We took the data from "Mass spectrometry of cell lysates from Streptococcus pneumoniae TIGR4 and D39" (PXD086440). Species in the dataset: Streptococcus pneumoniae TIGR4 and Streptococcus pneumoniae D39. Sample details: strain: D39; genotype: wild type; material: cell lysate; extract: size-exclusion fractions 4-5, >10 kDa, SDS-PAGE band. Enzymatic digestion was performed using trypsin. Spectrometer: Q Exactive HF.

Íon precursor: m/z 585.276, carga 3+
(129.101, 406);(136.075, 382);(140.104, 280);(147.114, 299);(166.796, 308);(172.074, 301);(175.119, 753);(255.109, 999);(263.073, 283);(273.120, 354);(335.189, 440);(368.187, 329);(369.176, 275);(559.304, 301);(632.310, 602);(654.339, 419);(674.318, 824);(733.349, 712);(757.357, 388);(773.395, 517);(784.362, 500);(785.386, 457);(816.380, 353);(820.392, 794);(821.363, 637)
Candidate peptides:
#1 KGEMLDM[+15.9949]ISTGNGQTR | high, 85%
Intensity explained: 45% | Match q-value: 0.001 | Protein: Large ribosomal subunit assembly factor BipA (bipA, A0A0H2ZQ39) | Residues: 428-443 | Order taken from the database: K1-D6, S9-T10, G11-T15
Matched peaks:
y1 175.119
int(TGN-H2O) 255.109
int(TGN) 273.120
y6 632.310
b6 674.318
b7-CH4SO 757.357
y8 820.392
b7 821.363